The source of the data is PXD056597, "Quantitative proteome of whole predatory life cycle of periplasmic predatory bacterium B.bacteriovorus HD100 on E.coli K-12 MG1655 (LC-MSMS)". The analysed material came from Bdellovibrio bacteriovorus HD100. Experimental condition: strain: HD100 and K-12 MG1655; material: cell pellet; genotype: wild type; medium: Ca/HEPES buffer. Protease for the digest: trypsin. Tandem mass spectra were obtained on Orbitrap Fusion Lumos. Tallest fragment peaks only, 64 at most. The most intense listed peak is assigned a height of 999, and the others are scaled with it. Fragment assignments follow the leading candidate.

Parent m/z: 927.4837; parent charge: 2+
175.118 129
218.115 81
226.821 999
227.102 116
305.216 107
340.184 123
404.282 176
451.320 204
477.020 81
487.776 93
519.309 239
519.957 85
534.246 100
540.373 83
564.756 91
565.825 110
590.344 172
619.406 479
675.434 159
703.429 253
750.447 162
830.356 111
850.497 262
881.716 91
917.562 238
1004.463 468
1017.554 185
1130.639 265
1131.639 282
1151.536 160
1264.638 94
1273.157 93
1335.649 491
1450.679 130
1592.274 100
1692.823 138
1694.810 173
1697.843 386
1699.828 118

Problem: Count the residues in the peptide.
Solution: The peptide is 13 residues long.

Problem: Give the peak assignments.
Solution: y1+ = 175.118, y4+ = 534.246, y8+ = 1004.463, y9+ = 1151.536, y11+ = 1335.649, y12+ = 1450.679, b1+ = 404.282, b2+ = 519.309, b3+ = 590.344, b4+ = 703.429, b5+ = 850.497, a4+ = 675.434, whole tag = 305.216

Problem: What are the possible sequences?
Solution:
#1 (tmtpro)-VDALFPPFETEER - 99%

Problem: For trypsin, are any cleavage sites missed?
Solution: None present.